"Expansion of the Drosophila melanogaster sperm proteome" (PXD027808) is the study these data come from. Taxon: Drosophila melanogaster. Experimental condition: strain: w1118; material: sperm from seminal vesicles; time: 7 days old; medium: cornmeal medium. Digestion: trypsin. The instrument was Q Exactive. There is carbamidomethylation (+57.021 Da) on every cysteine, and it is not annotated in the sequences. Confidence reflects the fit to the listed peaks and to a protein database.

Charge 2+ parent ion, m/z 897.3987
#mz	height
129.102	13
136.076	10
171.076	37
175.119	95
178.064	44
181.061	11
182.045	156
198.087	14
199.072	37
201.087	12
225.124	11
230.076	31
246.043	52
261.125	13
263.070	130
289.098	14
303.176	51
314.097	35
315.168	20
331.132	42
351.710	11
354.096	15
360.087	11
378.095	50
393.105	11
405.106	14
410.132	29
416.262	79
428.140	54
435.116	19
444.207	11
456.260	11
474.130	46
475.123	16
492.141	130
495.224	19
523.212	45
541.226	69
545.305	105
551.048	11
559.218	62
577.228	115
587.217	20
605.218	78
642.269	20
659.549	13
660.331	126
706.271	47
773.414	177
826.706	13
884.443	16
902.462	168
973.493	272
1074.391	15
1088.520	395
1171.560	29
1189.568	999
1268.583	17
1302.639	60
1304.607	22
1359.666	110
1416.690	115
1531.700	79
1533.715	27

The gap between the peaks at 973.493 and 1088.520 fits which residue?
The step is 115.027; aspartate (D) has residue mass 115.027 and matches it.

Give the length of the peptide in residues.
16 residues.

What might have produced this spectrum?
DM(ox)DGGITDAELDELQR (almost certain)

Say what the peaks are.
175.119,y1 +R
303.176,y2 +Q
416.262,y3 +L
545.305,y4 +E
660.331,y5 +D
773.414,y6 +L
902.462,y7 +E
973.493,y8 +A
1088.520,y9 +D
1189.568,y10 +T
1302.639,y11 +I
1359.666,y12 +G
1416.690,y13 +G
1531.700,y14 +D
263.070,b2 +DM(ox)
378.095,b3 +D
435.116,b4 +G
492.141,b5 +G
605.218,b6 +I
706.271,b7 +T
884.443,y7-18
1171.560,y10-18
199.072,b2-64
314.097,b3-64
360.087,b3-18
428.140,b5-64
474.130,b5-18
541.226,b6-64
587.217,b6-18
642.269,b7-64
577.228,a6
201.087,internal AE
230.076,internal DGG

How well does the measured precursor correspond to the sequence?
Calc. m/z 897.3965, error +2.4 ppm.

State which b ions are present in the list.
b2, b3, b4, b5, b6 and b7.

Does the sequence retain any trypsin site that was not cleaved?
None.

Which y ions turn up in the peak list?
y1, y2, y3, y4, y5, y6, y7, y8, y9, y10, y11, y12, y13 and y14.